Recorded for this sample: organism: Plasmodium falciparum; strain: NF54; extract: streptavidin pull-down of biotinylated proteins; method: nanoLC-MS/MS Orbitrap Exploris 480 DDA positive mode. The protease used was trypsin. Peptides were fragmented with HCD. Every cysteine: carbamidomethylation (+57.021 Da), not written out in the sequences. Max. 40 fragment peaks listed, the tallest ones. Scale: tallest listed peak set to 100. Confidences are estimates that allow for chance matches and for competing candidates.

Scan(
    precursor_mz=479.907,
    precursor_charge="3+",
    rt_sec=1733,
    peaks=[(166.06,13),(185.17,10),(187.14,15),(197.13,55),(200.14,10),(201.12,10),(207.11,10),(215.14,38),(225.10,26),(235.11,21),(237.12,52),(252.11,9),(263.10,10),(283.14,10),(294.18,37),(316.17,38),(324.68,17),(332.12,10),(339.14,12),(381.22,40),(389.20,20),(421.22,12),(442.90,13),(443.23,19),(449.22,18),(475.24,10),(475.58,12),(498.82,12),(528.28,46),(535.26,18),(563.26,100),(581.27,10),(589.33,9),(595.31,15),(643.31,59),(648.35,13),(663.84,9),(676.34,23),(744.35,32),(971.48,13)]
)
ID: ELSHNITDFSFK
Assignment confidence: confident, 99%
Elemental formula: C65H96N16O21
Monoisotopic mass: 1436.6936 Da
Intensity explained: 56%
Bonds covered: 7 of 11
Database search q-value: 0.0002
Stretches of unproven order: E1-H4, F11-K12
Matched peaks: 201.12: internal LS | 215.14: a2 | 225.10: internal SH | 252.11: internal HN | 263.10: internal DF | 294.18: y2 | 339.14: internal SHN | 381.22: y3 | 389.20: b7-H2O^2+ | 449.22: b4-H2O | 528.28: y4 | 563.26: b5-H2O | 581.27: b5 | 643.31: y5 | 676.34: b6-H2O | 744.35: y6 | 971.48: y8